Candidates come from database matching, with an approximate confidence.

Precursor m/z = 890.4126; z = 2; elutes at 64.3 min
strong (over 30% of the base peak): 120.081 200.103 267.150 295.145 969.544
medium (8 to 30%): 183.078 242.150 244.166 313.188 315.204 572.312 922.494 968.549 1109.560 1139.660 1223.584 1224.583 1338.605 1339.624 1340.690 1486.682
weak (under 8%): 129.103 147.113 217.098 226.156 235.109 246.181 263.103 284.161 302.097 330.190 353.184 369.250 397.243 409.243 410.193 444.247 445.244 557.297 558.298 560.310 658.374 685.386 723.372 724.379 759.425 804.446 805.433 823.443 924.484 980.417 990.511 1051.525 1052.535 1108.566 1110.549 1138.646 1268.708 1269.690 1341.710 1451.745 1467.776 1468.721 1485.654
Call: FFFDN(deam)GEYTTLEAPK (prob. 99%)
Matched intensity: 51% | Bond coverage: 12 of 14 | Observed mass: 1778.811 Da
What each peak is:
147.11 → y1
244.17 → y2
315.20 → y3
444.25 → y4
658.37 → y6
759.43 → y7
922.49 → y8
1051.53 → y9
1108.57 → y10
1223.58 → y11
1338.61 → y12
1485.65 → y13
295.15 → b2
129.10 → y1-H2O
226.16 → y2-H2O
267.15 → a2
235.11 → internal FD-CO
263.10 → internal FD
302.10 → internal N(deam)GE
120.08 → F immonium

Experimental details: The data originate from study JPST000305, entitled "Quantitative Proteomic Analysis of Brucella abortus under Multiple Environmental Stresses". This one is from Brucella abortus. The sample: strain: 104-M; material: cells. Protein digestion was performed with trypsin. Which instrument? Q Exactive.